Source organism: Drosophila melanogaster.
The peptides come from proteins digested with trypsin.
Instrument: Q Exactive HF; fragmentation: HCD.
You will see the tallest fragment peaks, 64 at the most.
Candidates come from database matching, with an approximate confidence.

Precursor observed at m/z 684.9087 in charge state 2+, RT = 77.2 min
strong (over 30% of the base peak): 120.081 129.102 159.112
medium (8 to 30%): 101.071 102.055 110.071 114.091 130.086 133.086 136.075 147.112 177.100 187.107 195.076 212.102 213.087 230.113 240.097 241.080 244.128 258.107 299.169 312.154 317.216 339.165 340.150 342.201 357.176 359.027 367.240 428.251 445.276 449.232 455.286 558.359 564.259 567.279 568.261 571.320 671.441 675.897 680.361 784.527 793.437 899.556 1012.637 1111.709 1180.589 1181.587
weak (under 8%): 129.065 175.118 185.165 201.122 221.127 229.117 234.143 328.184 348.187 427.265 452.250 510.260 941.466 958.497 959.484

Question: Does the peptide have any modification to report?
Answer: No reportable modification.

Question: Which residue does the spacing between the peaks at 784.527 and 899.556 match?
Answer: The gap comes to 115.029. The residue that fits is aspartate (D), residue mass 115.027.

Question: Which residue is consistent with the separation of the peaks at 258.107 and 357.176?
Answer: Gap 99.069: valine (V), residue mass 99.068.

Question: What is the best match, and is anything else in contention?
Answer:
1. QEVLDLLLQGLK 0.99

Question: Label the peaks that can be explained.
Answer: 129.102 -> y1-H2O, 899.556 -> y8, 147.112 -> y1, 240.097 -> b2-H2O, 558.359 -> y5, 1012.637 -> y9, 258.107 -> b2, 101.071 -> a1, 317.216 -> y3, 230.113 -> a2, 784.527 -> y7, 671.441 -> y6, 445.276 -> y4, 342.201 -> EVL internal, 340.150 -> b3-NH3, 339.165 -> b3-H2O, 130.086 -> y1-NH3, 102.055 -> immonium E, 428.251 -> y4-NH3, 675.897 -> parent-H2O++, 357.176 -> b3, 1111.709 -> y10, 241.080 -> b2-NH3, 567.279 -> b5-H2O, 680.361 -> b6-H2O, 299.169 -> LQG internal, 455.286 -> LDLL internal, 793.437 -> b7-H2O, 568.261 -> b5-NH3, 328.184 -> VLD internal, 427.265 -> y4-H2O, 452.250 -> b4-H2O

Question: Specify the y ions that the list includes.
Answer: y1, y3, y4, y5, y6, y7, y8, y9 and y10.

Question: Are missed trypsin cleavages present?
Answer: Count: 0.